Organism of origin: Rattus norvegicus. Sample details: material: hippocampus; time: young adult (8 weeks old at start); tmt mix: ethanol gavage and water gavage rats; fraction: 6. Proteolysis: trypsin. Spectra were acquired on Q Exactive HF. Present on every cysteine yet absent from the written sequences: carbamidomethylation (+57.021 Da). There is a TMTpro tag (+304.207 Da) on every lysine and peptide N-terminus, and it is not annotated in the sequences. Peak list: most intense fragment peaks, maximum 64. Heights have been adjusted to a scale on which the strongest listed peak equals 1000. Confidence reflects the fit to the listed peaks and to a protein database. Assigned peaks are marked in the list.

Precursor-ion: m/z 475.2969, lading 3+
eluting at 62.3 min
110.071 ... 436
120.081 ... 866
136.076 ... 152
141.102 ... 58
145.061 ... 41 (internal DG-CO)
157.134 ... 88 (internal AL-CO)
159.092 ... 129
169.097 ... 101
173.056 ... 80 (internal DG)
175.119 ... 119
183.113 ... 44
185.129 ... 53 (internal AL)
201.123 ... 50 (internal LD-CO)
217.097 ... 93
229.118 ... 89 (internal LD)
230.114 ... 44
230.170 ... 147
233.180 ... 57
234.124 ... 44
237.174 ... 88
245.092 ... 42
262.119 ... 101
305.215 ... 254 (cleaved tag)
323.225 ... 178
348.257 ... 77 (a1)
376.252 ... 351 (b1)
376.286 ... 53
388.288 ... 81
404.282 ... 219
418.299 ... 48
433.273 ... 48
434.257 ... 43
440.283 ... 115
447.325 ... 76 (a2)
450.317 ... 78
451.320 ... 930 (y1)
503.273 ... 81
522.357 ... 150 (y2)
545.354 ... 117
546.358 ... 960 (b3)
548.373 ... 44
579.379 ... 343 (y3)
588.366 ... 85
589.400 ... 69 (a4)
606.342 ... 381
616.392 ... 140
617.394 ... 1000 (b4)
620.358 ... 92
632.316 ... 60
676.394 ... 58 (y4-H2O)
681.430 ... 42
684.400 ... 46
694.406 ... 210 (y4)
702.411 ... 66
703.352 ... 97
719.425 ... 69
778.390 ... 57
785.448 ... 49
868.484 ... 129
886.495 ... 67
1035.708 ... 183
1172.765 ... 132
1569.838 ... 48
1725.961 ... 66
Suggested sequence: AVAALDGAK
Reliability: 0.99
Modified residues: only the fixed ones; Precursor mass error: -0.2 ppm; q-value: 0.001; Observed mass: 1422.869 Da; Order not fixed by the main ion series: V2-A3